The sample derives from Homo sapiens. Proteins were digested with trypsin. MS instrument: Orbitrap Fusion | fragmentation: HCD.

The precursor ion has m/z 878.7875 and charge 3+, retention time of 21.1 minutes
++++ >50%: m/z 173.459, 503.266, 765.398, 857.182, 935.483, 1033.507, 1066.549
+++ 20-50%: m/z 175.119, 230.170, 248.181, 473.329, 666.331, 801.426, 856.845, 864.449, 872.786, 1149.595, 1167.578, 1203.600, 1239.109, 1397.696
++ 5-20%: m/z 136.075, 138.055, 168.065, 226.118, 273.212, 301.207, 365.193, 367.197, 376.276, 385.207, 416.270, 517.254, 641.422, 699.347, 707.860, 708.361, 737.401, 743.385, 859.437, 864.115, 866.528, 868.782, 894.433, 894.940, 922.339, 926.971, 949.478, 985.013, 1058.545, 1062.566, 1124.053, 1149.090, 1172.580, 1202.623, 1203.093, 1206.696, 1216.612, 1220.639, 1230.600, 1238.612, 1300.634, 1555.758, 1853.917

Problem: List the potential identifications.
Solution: [TMT6plex]-ASDYVPSLSAPQRPPGTTQNYR [near certain, 99%]

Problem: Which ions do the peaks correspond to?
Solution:
136.08 → imm. Y
175.12 → y1
226.12 → int(PQ)
230.17 → cleaved tag
273.21 → a1
301.21 → b1
385.21 → int(PSLS)
503.27 → b3
517.25 → y9++
666.33 → b4
699.35 → y12-NH3++
707.86 → y12++
708.36 → y12++ 13C
737.40 → a5
743.39 → y13++
765.40 → b5
801.43 → b13++
872.79 → parent-H2O+++
926.97 → y17-NH3++
935.48 → y17++
949.48 → b7
985.01 → y18++
1033.51 → y9
1062.57 → b8
1066.55 → y19++
1124.05 → y20++
1149.09 → b20++
1149.60 → b9
1167.58 → y21++
1172.58 → y10-NH3
1202.62 → b10-H2O
1220.64 → b10
1300.63 → y11-NH3
1397.70 → y12-NH3
1555.76 → y14-NH3